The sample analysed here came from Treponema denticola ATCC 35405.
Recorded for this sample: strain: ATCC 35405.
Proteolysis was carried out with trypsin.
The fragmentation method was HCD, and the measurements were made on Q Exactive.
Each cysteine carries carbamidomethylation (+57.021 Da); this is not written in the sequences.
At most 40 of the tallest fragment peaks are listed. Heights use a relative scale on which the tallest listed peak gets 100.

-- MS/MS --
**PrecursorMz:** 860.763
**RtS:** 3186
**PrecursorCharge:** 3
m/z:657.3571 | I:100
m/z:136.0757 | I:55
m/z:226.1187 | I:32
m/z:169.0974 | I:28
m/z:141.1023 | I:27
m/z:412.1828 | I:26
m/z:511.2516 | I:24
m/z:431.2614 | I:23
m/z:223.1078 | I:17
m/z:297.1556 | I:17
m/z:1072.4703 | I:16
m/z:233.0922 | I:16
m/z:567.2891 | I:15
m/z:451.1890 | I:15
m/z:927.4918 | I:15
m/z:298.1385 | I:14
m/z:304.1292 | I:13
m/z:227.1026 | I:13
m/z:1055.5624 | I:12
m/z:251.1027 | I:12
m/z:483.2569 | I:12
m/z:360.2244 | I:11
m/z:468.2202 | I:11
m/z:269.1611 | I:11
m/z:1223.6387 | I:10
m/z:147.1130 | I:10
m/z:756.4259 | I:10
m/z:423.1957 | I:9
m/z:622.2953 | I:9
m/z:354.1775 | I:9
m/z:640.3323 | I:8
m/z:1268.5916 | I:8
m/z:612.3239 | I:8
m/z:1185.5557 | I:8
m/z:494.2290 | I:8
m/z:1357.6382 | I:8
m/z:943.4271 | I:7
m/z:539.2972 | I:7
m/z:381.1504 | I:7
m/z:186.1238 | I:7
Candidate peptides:
1. YSAELQNHEITAPAGAGNVPEANVK - 99%
Backbone bonds with an ion: 11 of 24 | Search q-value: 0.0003 | Protein match: Glycine reductase complex protein GrdC (grdC, Q73R51) | Organism: Treponema denticola | Observed mass: 2579.267 Da | Order not fixed by the main ion series: Y1-S2, A3-H8, T11-A12, P13-A16, G17-N18, P20-E21, N23-V24
Peak labels: 136.08 = Imm-Y | 141.10 = internal-AP-CO | 147.11 = y1 | 169.10 = internal-AP | 223.11 = a2 | 226.12 = internal-PAG | 227.10 = internal-PE | 233.09 = b2-H2O | 251.10 = b2 | 297.16 = internal-APAG | 298.14 = internal-PEA | 304.13 = b3-H2O | 354.18 = internal-PAGAG | 360.22 = y3 | 381.15 = internal-NHE | 412.18 = internal-PEAN | 431.26 = y4 | 468.22 = internal-PAGAGN | 511.25 = internal-PEANV | 612.32 = y13²⁺ | 640.33 = y6-NH3 | 657.36 = y6 | 756.43 = y7 | 927.49 = y9 | 943.43 = b8 | 1072.47 = b9 | 1185.56 = b10 | 1223.64 = y13 | 1268.59 = b11-H2O | 1357.64 = b12